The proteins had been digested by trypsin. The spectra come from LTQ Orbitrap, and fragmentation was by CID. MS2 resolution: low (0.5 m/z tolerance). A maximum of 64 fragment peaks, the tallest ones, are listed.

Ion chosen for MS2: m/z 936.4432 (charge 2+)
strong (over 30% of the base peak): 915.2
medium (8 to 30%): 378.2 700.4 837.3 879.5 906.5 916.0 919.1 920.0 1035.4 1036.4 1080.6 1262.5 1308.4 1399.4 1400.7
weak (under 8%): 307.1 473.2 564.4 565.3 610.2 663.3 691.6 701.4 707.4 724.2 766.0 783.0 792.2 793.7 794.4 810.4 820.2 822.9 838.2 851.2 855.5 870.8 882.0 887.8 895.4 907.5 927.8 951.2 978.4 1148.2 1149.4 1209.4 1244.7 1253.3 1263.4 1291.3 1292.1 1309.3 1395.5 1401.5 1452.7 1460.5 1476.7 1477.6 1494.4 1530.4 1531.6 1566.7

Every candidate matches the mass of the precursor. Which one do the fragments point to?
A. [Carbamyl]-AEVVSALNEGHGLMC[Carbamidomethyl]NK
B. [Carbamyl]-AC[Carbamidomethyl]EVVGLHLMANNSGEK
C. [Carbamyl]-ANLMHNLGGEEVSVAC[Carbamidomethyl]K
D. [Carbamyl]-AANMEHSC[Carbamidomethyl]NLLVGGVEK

Select C ([Carbamyl]-ANLMHNLGGEEVSVAC[Carbamidomethyl]K).

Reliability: 85%
Labelled peaks: 1035.4 (y10), 700.4 (y13++), 1399.4 (y13), 1262.5 (y12), 879.5 (y16++), 1308.4 (b12), 837.3 (b7), 378.2 (y3), 1036.4 (y10 isotope), 1080.6 (b10), 978.4 (y9), 663.3 (y6), 564.4 (y5), 1263.4 (y12 isotope), 1309.3 (b12 isotope), 307.1 (y2), 766.0 (y14++), 1209.4 (b11), 724.2 (b6), 610.2 (b5), 1476.7 (b14-H2O), 473.2 (b4), 820.2 (b7-NH3), 1395.5 (b13), 792.2 (y7), 707.4 (b6-NH3), 951.2 (b9), 838.2 (b7 isotope)